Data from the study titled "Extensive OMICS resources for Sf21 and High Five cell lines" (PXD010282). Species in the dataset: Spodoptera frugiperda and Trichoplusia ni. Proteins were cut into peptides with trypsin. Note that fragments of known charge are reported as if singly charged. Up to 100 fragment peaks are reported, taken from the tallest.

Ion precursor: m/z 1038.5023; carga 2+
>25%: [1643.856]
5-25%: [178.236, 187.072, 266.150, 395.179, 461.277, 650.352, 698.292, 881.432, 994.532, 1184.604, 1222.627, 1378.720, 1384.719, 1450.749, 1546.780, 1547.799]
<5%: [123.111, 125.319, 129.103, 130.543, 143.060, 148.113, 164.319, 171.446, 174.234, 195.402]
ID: GEMDPPAGVLDIGTFDSNLK
Chance of being right: 0.90
Modifications: none | Formula: C90H142N22O32S | Precursor error: +0.9 ppm | Explained intensity: 64% | Backbone bonds with an ion: 8 of 19 | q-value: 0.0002 | Protein: Retinoblastoma-like protein 2 (LOC113503846, A0A7E5WN52) | Measured neutral mass: 2074.990 Da | Stretches of unproven order: G1-E2, M3-D4, P6-A7, G8-V9, L10-D11, G13-D16, S17-K20
Fragment ions: y_1-H2O (129.103) | b_2 (187.072) | int PPA (266.150) | y_4 (461.277) | b_7 (698.292) | y_8 (881.432) | y_9 (994.532) | y_11 (1222.627) | y_13 (1378.720) | y_15 (1546.780) | y_16 (1643.856)